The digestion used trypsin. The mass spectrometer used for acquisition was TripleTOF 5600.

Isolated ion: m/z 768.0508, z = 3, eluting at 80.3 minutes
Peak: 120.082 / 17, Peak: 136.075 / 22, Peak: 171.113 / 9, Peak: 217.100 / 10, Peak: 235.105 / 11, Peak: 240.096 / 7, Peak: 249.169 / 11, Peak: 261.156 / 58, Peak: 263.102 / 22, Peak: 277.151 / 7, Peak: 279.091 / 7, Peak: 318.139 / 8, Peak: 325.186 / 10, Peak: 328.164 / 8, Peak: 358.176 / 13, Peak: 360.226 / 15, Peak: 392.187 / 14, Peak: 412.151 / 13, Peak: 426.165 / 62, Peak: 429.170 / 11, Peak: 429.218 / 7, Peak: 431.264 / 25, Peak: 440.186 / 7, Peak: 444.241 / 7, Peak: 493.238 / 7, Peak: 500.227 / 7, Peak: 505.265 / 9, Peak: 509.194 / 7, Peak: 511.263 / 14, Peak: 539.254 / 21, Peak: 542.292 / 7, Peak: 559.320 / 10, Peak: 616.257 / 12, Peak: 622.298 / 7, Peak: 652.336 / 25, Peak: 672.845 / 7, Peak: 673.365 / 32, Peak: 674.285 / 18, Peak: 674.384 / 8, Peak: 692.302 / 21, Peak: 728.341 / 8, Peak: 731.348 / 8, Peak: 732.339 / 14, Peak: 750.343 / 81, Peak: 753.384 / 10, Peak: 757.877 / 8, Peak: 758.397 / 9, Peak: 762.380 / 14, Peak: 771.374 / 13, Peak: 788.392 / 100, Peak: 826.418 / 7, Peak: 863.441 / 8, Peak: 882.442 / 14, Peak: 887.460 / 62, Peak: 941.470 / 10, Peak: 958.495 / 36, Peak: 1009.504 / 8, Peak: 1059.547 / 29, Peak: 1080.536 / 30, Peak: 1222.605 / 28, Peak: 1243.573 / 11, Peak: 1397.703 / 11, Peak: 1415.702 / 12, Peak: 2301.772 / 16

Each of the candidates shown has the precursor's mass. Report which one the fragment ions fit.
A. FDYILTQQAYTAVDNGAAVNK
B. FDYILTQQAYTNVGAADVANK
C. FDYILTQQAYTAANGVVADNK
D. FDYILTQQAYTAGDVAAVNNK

A (FDYILTQQAYTAVDNGAAVNK). Match counts for b and y ions: 20 for A, 13 for B, 15 for C and 15 for D.

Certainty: confident, 99%
Fragment assignments: 788.392 [y8]; 426.165 [b3]; 887.460 [y9]; 261.156 [y2]; 958.495 [y10]; 673.365 [y7]; 1080.536 [b9]; 1059.547 [y11]; 1222.605 [y12]; 431.264 [y4]; 652.336 [b5]; 263.102 [b2]; 136.075 [immonium Y]; 539.254 [b4]; 120.082 [immonium F]; 360.226 [y3]; 762.380 [precursor-NH3+++]; 882.442 [y17++]; 771.374 [y8-NH3]; 358.176 [int TQQ]; 1415.702 [b12]; 235.105 [a2]; 753.384 [b6]; 559.320 [y6]; 941.470 [y10-NH3]; 171.113 [int AV]; 505.265 [int DYIL]; 1009.504 [b8]; 328.164 [int QQA]; 863.441 [b7-H2O]; 444.241 [y9++]; 542.292 [y6-NH3]